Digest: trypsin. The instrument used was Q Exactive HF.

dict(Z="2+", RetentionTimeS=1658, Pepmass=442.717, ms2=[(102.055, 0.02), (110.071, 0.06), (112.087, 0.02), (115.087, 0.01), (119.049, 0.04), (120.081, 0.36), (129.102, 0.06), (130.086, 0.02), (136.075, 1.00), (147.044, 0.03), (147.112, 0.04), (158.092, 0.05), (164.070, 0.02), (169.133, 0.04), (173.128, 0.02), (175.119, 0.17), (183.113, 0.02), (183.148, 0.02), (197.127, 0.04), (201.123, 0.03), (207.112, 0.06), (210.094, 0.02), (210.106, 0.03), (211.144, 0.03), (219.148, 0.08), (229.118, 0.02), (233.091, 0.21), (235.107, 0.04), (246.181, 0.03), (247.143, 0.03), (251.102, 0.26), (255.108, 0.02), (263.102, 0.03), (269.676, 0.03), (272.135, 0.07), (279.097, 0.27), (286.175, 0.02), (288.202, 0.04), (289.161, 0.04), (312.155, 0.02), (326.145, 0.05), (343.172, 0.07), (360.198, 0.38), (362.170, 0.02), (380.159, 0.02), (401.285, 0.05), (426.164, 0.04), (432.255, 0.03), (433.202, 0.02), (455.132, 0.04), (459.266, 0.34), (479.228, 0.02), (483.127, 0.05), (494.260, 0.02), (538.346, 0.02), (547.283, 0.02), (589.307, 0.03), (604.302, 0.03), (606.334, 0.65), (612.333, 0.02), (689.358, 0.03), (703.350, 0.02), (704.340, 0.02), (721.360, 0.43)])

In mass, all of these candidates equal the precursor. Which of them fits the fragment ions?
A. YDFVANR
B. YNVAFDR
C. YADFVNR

A. b and y ions matched to peaks: 8 for A, 2 for B and 4 for C.

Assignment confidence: 0.99
Fragment annotation: {"immonium R-17": 112.09, "immonium F": 120.08, "immonium Y": 136.08, "y(1)-17": 158.09, "y(1)": 175.12, "FV-28 internal": 219.15, "DF-28 internal": 235.11, "FV internal": 247.14, "a(2)": 251.10, "DF internal": 263.10, "y(2)-17": 272.14, "b(2)": 279.10, "y(2)": 289.16, "y(3)-17": 343.17, "y(3)": 360.20, "DFV internal": 362.17, "b(3)": 426.16, "y(4)": 459.27, "y(5)-17": 589.31, "y(5)": 606.33, "y(6)-18": 703.35, "y(6)-17": 704.34, "y(6)": 721.36}